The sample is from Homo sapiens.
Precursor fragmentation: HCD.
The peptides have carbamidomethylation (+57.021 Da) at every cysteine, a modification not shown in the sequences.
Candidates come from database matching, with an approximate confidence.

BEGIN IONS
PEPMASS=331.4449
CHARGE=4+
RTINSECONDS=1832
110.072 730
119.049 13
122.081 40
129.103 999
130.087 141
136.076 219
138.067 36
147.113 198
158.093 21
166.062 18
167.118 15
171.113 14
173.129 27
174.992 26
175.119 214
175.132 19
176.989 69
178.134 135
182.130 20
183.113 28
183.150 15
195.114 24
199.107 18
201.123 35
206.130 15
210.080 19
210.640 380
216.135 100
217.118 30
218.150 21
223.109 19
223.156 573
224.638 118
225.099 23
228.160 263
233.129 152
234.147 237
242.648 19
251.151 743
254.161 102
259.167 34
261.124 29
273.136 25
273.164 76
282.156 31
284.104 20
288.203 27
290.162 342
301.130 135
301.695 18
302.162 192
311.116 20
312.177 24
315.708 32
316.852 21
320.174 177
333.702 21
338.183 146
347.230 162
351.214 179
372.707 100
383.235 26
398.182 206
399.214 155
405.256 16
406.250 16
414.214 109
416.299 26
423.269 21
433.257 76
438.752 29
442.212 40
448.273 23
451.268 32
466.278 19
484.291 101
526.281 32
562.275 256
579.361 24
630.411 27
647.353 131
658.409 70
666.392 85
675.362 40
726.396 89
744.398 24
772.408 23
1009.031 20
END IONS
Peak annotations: 147.113 (y1 +K) | 234.147 (y2 +S) | 347.230 (y3 +I) | 484.291 (y4 +H) | 242.648 (y4^2+) | 647.353 (y5 +Y) | 372.707 (y6^2+ +P) | 251.151 (b2 +HI) | 338.183 (b3 +S) | 451.268 (b4 +L) | 579.361 (b5 +K) | 129.103 (y1-H2O) | 130.087 (y1-NH3) | 216.135 (y2-H2O) | 217.118 (y2-NH3) | 466.278 (y4-H2O) | 726.396 (y6-H2O) | 320.174 (b3-H2O) | 433.257 (b4-H2O) | 658.409 (b6-H2O) | 223.156 (a2) | 173.129 (int IS-CO) | 183.113 (int IS-H2O) | 201.123 (int IS) | 233.129 (int PY-CO) | 261.124 (int PY) | 273.136 (int YH-CO) | 301.130 (int YH) | 398.182 (int PYH) | 414.214 (int YHI) | 526.281 (int KPYH) | 110.072 (imm(H)) | 136.076 (imm(Y))
ID: HISLKPYHISK - almost certain, 99%
PTMs: none; Chemical formula: C62H99N17O15; Calculated monoisotopic mass: 1321.7507 Da; Matched intensity: 63%; From protein: Chromatin-remodeling ATPase INO80 (INO80, Q9ULG1); Protein positions: 832-842; Stretches of unproven order: H1-I2